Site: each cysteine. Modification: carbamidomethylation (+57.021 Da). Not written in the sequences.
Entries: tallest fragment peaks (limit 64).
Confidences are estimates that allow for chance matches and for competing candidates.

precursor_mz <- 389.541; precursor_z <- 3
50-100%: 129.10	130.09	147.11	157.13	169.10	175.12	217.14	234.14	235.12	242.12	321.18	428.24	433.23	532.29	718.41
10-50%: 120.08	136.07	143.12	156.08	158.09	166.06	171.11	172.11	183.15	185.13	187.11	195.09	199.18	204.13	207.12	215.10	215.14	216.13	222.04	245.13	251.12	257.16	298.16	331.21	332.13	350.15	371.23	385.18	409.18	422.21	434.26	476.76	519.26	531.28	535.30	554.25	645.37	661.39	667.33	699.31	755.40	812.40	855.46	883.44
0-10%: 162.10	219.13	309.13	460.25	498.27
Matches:
1. VDPHGGGLLSSK (99%)
Monoisotopic mass: 1165.6091 Da; Intensity explained: 34%; Bond coverage: 8 of 11; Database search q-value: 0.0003; Source protein: Nipped-B-like protein (Nipbl, Q6KCD5); Taxon: Mus musculus; Precursor neutral mass: 1165.601 Da
What each peak is: 129.10 y1-H2O+; 130.09 y1-NH3+; 147.11 y1+; 187.11 a2+; 215.10 b2+; 216.13 y2-H2O+; 234.14 y2+; 309.13 internal HGGG; 321.18 y3+; 350.15 internal DPH; 371.23 internal GLLS; 428.24 y9++; 434.26 y4+; 476.76 y10++; 519.26 internal PHGGGL; 661.39 y7+; 718.41 y8+; 855.46 y9+

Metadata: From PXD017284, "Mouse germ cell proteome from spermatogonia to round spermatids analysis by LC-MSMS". Organism of origin: Mus musculus. Experimental condition: material: male germ cells; fraction: fraction 2. Enzyme used for proteolysis: trypsin. MS/MS on Q Exactive HF, fragmentation by HCD.